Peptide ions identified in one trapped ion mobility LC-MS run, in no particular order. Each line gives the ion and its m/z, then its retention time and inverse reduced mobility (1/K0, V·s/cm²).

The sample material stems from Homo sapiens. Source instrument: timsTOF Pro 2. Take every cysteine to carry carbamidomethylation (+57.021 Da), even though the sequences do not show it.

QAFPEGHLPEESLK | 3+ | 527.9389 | 56.2 min | 0.913
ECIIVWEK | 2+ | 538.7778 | 62.6 min | 0.920
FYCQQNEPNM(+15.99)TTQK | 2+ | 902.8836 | 32.0 min | 1.092
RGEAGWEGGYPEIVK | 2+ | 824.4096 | 57.9 min | 1.084
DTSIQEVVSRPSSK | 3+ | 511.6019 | 44.7 min | 0.818
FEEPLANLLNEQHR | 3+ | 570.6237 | 73.7 min | 0.903
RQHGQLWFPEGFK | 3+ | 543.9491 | 59.4 min | 0.915
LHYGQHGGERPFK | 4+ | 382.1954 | 25.8 min | 0.746
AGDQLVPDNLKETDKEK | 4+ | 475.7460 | 42.0 min | 0.789
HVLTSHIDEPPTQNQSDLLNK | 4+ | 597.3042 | 52.8 min | 0.938
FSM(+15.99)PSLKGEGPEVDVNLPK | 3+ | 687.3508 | 66.3 min | 0.927
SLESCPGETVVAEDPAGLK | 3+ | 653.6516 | 63.8 min | 0.951
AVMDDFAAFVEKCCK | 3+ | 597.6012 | 77.8 min | 0.896
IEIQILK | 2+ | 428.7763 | 61.3 min | 0.815
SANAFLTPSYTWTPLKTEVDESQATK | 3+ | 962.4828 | 82.0 min | 1.052
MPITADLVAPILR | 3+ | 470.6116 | 90.3 min | 0.821
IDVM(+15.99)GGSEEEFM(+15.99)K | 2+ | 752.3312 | 48.5 min | 1.024
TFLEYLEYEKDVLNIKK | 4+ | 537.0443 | 85.5 min | 0.824
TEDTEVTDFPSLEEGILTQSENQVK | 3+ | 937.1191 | 90.3 min | 1.035
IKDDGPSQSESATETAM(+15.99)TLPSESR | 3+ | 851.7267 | 44.9 min | 0.992
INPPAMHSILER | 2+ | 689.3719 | 57.4 min | 1.038
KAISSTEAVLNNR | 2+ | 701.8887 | 35.5 min | 1.035
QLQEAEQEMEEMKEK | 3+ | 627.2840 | 51.2 min | 0.940
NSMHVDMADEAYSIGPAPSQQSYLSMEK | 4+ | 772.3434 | 74.6 min | 0.992
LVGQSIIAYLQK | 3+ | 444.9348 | 81.0 min | 0.778
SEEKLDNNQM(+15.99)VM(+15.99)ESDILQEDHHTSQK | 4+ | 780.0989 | 42.9 min | 0.983
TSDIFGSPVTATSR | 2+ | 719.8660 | 59.2 min | 1.007
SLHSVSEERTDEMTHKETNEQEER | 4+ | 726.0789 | 28.0 min | 0.931
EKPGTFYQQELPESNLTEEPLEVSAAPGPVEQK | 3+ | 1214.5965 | 79.2 min | 1.149
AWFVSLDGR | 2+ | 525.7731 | 74.1 min | 0.883
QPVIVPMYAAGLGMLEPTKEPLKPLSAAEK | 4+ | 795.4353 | 90.2 min | 1.051
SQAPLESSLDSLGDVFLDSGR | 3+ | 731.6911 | 99.1 min | 0.994
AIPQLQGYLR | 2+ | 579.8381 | 67.2 min | 0.932
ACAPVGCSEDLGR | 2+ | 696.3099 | 40.5 min | 0.996
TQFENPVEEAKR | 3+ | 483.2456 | 42.0 min | 0.815
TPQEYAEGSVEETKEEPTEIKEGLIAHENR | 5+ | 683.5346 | 59.3 min | 0.952